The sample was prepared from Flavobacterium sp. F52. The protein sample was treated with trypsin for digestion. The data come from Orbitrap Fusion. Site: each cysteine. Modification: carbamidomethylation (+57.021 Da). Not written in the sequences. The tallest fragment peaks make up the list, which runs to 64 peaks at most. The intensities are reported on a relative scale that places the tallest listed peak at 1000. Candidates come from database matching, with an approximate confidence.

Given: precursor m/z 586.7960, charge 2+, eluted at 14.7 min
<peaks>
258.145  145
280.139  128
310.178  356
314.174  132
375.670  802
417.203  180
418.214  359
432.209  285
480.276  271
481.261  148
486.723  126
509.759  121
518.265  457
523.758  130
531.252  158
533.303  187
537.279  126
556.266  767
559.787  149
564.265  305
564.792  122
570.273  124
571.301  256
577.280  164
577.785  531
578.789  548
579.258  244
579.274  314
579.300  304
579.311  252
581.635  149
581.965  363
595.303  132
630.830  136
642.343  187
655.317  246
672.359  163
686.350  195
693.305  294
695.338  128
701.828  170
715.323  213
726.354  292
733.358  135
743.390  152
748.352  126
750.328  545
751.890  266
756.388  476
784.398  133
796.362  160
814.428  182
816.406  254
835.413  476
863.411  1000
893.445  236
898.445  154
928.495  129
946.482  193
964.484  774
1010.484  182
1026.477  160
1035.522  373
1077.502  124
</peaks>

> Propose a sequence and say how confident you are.
HAAHFEGIYK (secure, 99%)

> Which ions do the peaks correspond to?
280.139,b3
310.178,y2
375.670,b7^2
417.203,b4
432.209,b8^2
480.276,y4
518.265,y9^2
564.265,b5
577.785,precursor-H2O^2
693.305,b6
750.328,b7
756.388,y6
835.413,a8
863.411,b8
893.445,y7
946.482,y8-H2O
964.484,y8
1026.477,b9
1035.522,y9